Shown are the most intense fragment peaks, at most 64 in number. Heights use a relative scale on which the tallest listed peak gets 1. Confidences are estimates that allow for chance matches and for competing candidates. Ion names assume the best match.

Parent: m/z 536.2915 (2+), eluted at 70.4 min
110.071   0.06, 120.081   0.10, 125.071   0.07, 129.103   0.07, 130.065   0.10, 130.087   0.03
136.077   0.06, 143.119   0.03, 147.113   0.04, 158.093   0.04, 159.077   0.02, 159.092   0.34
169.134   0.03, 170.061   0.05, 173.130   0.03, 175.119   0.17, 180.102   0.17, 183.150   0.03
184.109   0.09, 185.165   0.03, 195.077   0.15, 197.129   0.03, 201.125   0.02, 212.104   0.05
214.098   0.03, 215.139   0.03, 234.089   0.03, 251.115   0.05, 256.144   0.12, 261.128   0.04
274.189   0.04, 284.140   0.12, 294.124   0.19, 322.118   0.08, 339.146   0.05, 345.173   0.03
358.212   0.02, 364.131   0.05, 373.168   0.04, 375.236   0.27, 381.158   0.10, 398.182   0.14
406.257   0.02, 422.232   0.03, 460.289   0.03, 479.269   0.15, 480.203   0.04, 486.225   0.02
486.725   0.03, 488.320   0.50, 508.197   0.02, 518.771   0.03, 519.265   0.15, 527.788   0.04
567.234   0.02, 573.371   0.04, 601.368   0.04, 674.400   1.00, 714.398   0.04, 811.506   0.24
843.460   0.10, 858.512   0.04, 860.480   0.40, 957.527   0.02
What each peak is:
158.093: y1-NH3
159.092: immonium W
173.130: int(TV-CO)
175.119: y1
184.109: a2
195.077: b2-NH3
197.129: int(IT-H2O)
201.125: int(TV)
212.104: b2
215.139: int(IT)
256.144: int(PW-CO)
274.189: y2
284.140: int(PW)
345.173: int(WW-CO)
358.212: y3-NH3
373.168: int(WW)
375.236: y3
381.158: b3-NH3
398.182: b3
422.232: y6-NH3++
479.269: y7++
488.320: y4
567.234: b4-NH3
674.400: y5
843.460: y6-NH3
860.480: y6
957.527: y7
Likeliest peptide: NPWWITVR (99%)
Modifications: none
Molecular formula: C52H74N14O11
Calculated monoisotopic mass: 1070.5661 Da
Mass error: +2.1 ppm
Matched intensity: 65%
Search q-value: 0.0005
From protein: Aminoacylase-1 isoform X1 (acy1, A0AC58IDX9)
Location: 211-218

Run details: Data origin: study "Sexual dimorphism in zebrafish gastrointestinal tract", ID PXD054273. Organism(s): Danio rerio. Recorded for this sample: material: gastrointestinal tract. Proteolysis was carried out with trypsin. Fragmentation by HCD; spectra measured on Q Exactive HF.